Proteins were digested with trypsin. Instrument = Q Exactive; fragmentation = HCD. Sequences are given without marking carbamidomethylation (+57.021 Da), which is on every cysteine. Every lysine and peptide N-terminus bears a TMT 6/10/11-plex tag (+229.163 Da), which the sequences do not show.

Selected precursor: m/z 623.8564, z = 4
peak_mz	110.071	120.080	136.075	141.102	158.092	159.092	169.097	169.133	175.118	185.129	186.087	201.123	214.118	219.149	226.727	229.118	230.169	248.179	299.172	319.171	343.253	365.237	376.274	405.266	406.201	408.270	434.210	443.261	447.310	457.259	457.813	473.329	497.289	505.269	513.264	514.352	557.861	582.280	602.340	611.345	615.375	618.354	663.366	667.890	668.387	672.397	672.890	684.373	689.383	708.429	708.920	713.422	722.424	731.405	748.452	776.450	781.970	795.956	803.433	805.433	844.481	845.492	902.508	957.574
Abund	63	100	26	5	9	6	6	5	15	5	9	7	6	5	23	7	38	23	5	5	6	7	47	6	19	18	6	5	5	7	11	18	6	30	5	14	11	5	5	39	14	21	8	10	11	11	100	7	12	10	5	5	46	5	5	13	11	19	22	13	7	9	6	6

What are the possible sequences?
KLDVLSN(deam)DVFVNALVSSGR
Est. probability: 0.98

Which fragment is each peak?
175.12: y1
319.17: y3
406.20: y4
505.27: y5
618.35: y6
689.38: y7
803.43: y8
902.51: y9
408.27: b3++
514.35: b5++
557.86: b6++
615.38: b7++
672.89: b8++
722.42: b9++
795.96: b10++
845.49: b11++
158.09: y1-NH3
713.42: b9-H2O++
185.13: internal AL
186.09: internal NA
201.12: internal LS
214.12: internal VN
229.12: internal LD
299.17: internal NAL
120.08: F immonium
230.17: cleaved tag

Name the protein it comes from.
Fructose-1,6-bisphosphatase, cytosolic (CYFBP, Q9MA79), residues 75 to 93; number of other genes with the same peptide: 1.

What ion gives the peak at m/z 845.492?
You are looking at b11++ at m/z 845.492, which corresponds to the first 11 residues (KLDVLSNDVFV), charge 2+.

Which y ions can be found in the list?
y1, y3, y4, y5, y6, y7, y8 and y9.